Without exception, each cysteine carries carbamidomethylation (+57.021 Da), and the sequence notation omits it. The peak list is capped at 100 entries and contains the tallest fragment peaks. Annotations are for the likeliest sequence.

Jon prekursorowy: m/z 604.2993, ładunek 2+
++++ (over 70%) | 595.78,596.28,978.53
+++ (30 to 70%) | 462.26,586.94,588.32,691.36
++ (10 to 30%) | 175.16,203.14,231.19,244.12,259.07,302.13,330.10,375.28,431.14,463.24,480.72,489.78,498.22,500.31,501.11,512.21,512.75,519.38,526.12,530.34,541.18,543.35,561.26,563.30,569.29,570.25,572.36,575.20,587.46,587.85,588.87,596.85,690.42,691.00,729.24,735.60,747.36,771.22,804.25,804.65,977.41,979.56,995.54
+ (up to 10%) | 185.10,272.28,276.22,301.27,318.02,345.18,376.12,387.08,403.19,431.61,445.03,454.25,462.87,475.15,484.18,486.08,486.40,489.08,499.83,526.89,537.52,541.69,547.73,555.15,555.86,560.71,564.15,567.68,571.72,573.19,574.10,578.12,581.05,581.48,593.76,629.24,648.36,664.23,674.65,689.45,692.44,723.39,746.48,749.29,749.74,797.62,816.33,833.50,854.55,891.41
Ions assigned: 175.16 -> y1 +R, 375.28 -> y3 +AE, 462.26 -> y4 +S, 561.26 -> y5 +V, 690.42 -> y6 +E, 977.41 -> y9 +SSI, 231.19 -> b2 +VM, 318.02 -> b3 +S, 746.48 -> b7, 833.50 -> b8 +S, 387.08 -> b4-H2O, 500.31 -> b5-H2O, 629.24 -> b6-H2O, 203.14 -> a2, 595.78 -> precursor-H2O^2+, 596.28 -> precursor-NH3^2+
Likeliest peptide: VMSSIEVSAER (prob. 99%)
Modifications: none; Chemical formula: C49H86N14O19S; Precursor error: -6.1 ppm; Explained intensity: 29%; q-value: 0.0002; Protein match: Vacuolar protein 8 (AB1Y20_008379, A0AB34ISZ0); Protein positions: 261-271; Protein's organism: Prymnesium parvum; Precursor neutral mass: 1206.584 Da; Order taken from the database: V1-M2, S4-I5, A9-E10

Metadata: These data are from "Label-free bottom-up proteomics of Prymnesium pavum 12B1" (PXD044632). The material is from Prymnesium parvum. Sample details: strain: 12B1; material: lyophilized cell pellet; extract: tryptic peptides (urea/SDS lysate). Protein cleavage by trypsin. Acquired on Orbitrap Fusion with CID. Fragment tolerance: 0.5 m/z.